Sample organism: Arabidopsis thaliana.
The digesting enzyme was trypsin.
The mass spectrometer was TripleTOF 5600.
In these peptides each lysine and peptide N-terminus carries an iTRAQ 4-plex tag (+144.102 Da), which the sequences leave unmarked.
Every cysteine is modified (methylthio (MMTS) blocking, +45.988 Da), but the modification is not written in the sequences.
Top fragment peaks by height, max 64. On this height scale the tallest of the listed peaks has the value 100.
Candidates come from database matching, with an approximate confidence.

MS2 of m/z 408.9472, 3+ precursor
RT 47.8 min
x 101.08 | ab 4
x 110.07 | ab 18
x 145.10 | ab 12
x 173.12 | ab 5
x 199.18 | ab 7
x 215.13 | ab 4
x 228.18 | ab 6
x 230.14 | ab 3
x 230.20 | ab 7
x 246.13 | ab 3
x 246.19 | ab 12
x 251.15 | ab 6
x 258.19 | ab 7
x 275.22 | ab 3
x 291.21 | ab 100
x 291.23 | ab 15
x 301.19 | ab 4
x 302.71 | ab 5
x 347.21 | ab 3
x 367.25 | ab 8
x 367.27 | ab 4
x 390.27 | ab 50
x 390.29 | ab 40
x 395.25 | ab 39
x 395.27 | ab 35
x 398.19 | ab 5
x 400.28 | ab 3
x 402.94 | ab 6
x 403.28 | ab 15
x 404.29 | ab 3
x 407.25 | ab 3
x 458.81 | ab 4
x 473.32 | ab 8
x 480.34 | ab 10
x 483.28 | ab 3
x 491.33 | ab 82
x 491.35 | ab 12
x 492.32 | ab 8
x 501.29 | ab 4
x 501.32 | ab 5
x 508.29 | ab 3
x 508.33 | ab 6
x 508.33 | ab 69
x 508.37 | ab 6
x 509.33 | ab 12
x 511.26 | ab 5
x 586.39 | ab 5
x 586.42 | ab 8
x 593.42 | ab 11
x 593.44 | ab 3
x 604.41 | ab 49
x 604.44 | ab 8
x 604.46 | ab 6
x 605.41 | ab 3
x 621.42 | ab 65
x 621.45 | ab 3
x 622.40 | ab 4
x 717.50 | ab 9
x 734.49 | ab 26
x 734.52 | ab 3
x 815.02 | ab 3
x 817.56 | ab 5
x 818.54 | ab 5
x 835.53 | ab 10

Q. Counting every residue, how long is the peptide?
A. It contains 8 residues.

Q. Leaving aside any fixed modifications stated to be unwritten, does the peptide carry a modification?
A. No modification to report.

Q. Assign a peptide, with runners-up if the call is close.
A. LHLLLTVK
Confidence in the match: near certain
Runners-up: none in contention

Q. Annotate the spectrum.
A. {"230.20": "a1", "258.19": "b1", "291.21": "y1", "302.71": "y4^2", "367.25": "a2", "390.29": "y2", "395.25": "b2", "402.94": "p-H2O^3", "403.28": "p-NH3^3", "458.81": "b7-H2O^2", "473.32": "y3-H2O", "480.34": "a3", "491.33": "y3", "508.33": "b3", "586.39": "y4-H2O", "604.41": "y4", "621.42": "b4", "717.50": "y5", "734.49": "b5", "835.53": "b6"}